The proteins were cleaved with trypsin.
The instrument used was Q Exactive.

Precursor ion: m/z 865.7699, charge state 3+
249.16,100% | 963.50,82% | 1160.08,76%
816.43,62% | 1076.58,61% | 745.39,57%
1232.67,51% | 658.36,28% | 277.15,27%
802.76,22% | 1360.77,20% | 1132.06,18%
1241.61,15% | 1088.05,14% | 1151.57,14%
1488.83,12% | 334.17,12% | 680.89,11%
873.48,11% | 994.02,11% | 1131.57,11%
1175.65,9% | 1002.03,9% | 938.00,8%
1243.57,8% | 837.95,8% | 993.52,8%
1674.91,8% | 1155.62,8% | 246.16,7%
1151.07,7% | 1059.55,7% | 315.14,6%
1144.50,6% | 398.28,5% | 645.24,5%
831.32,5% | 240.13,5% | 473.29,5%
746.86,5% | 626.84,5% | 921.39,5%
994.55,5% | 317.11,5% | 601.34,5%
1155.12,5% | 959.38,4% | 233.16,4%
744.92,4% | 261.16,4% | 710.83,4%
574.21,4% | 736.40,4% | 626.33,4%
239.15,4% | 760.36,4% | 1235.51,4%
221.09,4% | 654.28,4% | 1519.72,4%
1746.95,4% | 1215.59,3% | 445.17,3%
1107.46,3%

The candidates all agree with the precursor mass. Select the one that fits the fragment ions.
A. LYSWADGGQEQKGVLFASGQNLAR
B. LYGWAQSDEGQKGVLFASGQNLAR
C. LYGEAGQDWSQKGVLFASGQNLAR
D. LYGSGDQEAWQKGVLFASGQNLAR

Chosen: D (LYGSGDQEAWQKGVLFASGQNLAR). Matched ions (b and y): 22 for A, 25 for B, 23 for C and 29 for D.

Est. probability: 0.99
Explained peaks:
221.09,int. YG
233.16,int. LF-28
246.16,y2
249.16,a2
261.16,int. LF
277.15,b2
315.14,int. WQ
317.11,int. GSGD
334.17,b3
398.28,int. KGVL
473.29,y4
601.34,y5
658.36,y6
680.89,y13^2+
710.83,b13^2+
736.40,y14-17^2+
744.92,y14^2+
745.39,y7
760.36,b14^2+
816.43,y8
837.95,y15^2+
873.48,y16^2+
921.39,b9
938.00,y17^2+
963.50,y9
993.52,y18-17^2+
994.02,y18-17^2+ M+1
1002.03,y18^2+
1076.58,y10
1088.05,y20^2+
1131.57,y21^2+
1132.06,y21^2+ M+1
1151.07,y22-18^2+
1151.57,y22-17^2+
1160.08,y22^2+
1175.65,y11
1232.67,y12
1241.61,y23^2+
1360.77,y13
1488.83,y14
1519.72,b14
1674.91,y15